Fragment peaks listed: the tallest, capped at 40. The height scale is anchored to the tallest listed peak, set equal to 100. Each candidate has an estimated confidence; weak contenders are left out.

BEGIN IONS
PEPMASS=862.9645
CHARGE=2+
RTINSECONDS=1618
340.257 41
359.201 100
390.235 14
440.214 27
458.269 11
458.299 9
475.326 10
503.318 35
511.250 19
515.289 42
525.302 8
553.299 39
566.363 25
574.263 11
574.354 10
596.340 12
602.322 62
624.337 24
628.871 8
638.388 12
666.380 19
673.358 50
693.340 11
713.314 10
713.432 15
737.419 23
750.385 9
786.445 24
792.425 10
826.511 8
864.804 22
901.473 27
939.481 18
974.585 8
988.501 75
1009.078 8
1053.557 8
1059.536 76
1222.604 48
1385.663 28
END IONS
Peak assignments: y8+ (901.473), y9+ +S (988.501), y10+ +A (1059.536), b4+ (440.214), b5+ +L (553.299), b6+ +L (666.380), b7+ +A (737.419), a5+ (525.302), a6+ (638.388)
Top hit: PENVLLASADPFPQVK
Confidence: moderate
Could also be: PENVLLASDAPFPQVK, very low

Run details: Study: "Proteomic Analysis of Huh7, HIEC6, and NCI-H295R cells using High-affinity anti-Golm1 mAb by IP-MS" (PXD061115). The sample analysed here came from Homo sapiens. Sample details: strain: NCI-H295R; treatment: control IgG pull-down; extract: immunoprecipitation. The protein sample was treated with trypsin for digestion. Recorded on Bruker Daltonics timsTOF series.